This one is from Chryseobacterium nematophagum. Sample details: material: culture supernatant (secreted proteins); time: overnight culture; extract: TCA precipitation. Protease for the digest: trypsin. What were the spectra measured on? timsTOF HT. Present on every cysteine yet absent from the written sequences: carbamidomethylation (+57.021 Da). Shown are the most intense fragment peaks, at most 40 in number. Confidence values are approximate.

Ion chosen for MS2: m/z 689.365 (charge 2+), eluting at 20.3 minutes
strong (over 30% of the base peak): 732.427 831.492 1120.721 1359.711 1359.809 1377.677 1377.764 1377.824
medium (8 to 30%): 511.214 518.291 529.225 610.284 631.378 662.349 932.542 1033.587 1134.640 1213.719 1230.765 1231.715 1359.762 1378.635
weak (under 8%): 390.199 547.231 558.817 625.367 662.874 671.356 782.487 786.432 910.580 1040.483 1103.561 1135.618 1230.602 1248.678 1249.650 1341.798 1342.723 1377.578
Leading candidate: ENTTTVTLKDQK (99%)
Modifications: none; Molecular formula: C57H100N16O23; Calculated monoisotopic mass: 1376.7147 Da; Order taken from the database: Q11-K12
Interpreted peaks: y3 390.199, y4 518.291, b5-H2O 529.225, b5 547.231, y10-H2O^2 558.817, y5 631.378, y6 732.427, y7 831.492, y8 932.542, y9 1033.587, b10 1103.561, y10 1134.640, y11 1248.678